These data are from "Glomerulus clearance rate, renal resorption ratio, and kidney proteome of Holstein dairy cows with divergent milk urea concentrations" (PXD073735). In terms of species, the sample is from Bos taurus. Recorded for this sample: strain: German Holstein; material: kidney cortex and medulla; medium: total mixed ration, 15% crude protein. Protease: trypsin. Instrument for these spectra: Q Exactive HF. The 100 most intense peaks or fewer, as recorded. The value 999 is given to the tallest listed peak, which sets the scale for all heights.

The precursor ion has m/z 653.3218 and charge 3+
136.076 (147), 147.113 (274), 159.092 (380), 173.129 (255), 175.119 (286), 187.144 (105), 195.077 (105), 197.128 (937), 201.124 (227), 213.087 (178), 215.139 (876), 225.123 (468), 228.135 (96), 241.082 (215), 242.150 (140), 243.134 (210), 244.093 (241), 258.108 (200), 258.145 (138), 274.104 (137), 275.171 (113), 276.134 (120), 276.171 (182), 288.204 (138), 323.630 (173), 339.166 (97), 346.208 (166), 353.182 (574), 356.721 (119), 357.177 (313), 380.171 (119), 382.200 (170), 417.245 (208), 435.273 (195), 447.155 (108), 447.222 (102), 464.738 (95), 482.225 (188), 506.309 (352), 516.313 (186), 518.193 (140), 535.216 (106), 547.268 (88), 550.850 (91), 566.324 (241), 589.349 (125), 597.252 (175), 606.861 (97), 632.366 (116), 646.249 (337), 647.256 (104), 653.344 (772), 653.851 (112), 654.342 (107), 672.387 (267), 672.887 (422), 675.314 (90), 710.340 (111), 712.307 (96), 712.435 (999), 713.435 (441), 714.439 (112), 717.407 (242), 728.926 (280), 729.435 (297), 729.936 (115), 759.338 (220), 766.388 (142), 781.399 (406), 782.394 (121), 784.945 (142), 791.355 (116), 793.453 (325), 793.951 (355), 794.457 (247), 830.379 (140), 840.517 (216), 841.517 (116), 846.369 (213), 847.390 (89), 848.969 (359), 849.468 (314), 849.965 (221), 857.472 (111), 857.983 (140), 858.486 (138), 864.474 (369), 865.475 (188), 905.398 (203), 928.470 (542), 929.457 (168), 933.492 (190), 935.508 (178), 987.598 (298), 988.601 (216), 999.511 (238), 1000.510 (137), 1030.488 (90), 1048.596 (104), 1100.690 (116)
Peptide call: LSPDSM[+15.9949]AQLAFQM[+15.9949]AFLR [99%]
Modifications: oxidation on M6 and oxidation on M13 | Formula: C86H136N22O26S2 | Mass error: -0.1 ppm | Explained intensity: 20% | Cleavages seen: 9 of 16 | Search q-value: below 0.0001 | Organism: Bos taurus | Measured neutral mass: 1956.944 Da | Stretches of unproven order: L1-S2, P3-Q8, Q12-M13
Fragment matches: a(2)+ (173.129) | y(1)+ (175.119) | b(2)+ (201.124) | y(2)+ (288.204) | y(3)+ (435.273) | y(7)++ (464.738) | b(5)-H2O+ (482.225) | y(4)+ (506.309) | y(5)-CH4SO+ (589.349) | y(6)-CH4SO+ (717.407) | y(6)+ (781.399) | b(8)+ (846.369) | y(7)-CH4SO+ (864.474) | y(7)-CH4SO+ isotope (865.475) | y(7)+ (928.470) | y(8)-CH4SO+ (935.508) | y(8)+ (999.511) | y(8)+ isotope (1000.510) | b(10)+ (1030.488) | y(9)-CH4SO+ (1048.596)
Probable co-eluting peptide: ELQELNELFKPVVAAQK (3+), giving y(1)+ (147.113) | b(2)+ (243.134) | y(2)+ (275.171) | y(3)+ (346.208) | y(4)+ (417.245) | y(5)+ (516.313) | y(7)+ (712.435) | y(9)+ (987.598) | y(10)+ (1100.690)